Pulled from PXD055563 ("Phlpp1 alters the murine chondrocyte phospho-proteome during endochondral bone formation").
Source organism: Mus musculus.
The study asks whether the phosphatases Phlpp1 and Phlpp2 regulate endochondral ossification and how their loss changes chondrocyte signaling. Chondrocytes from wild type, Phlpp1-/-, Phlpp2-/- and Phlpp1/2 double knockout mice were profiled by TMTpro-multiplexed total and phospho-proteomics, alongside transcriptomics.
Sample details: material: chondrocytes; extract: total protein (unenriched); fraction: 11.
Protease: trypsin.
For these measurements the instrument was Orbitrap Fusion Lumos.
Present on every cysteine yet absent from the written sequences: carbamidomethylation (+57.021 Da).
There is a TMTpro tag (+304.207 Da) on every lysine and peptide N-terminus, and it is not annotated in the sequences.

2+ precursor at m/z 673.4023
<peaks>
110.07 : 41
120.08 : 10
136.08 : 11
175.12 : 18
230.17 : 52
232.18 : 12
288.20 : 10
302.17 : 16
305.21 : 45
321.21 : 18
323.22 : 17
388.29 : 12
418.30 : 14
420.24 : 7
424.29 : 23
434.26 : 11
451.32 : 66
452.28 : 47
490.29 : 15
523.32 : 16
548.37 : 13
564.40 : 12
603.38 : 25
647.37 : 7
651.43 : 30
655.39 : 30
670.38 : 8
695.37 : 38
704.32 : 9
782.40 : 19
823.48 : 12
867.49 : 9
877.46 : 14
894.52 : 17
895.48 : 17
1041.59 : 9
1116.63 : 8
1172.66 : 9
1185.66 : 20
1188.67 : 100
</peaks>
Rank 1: FAGDSLK (99%)
Modifications: only the fixed ones
Molecular formula: C49[13C]14H102N10[15N]4O17
Calculated monoisotopic mass: 1344.7898 Da
Precursor error: +0.1 ppm
Intensity explained: 42%
Bond coverage: 5 of 6
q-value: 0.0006
Species: Mus musculus
Order not fixed by the main ion series: G3-D4
Labelled peaks:
mz,ion
120.08,imm F
305.21,whole tag
424.29,a(1)
451.32,y(1)
452.28,b(1)
523.32,b(2)
564.40,y(2)
651.43,y(3)
695.37,b(4)
782.40,b(5)
823.48,y(5)
867.49,a(6)
894.52,y(6)
895.48,b(6)